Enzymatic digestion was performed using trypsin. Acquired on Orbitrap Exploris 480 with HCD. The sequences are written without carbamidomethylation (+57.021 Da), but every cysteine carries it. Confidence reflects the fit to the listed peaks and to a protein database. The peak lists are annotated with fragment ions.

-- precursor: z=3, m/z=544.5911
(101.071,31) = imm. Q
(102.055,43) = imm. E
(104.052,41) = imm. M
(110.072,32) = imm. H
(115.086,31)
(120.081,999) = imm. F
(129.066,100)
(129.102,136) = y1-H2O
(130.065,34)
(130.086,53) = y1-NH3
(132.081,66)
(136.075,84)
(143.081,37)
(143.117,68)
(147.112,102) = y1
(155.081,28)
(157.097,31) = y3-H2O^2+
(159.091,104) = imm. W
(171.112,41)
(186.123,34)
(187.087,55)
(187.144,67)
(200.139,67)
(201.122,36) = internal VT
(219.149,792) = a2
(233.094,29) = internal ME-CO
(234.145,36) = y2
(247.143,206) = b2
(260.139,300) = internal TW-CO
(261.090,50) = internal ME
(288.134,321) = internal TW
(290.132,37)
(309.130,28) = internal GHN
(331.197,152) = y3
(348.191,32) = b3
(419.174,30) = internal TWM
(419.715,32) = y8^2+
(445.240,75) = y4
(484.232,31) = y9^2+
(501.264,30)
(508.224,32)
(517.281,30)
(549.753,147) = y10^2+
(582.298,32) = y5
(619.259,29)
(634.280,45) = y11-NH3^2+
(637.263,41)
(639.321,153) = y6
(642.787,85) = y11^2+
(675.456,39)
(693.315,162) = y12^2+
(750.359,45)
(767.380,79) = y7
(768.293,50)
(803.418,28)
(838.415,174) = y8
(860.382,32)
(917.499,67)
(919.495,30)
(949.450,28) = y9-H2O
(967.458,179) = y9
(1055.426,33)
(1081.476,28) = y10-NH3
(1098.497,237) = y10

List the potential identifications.
FVTWMEAQGHNPSK 0.99

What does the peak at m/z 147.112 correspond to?
m/z 147.112 is assigned as y1, that is, the last residue (K), charge 1+.

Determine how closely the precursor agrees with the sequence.
By calculation the m/z is 544.5927, which means an error of -2.9 ppm.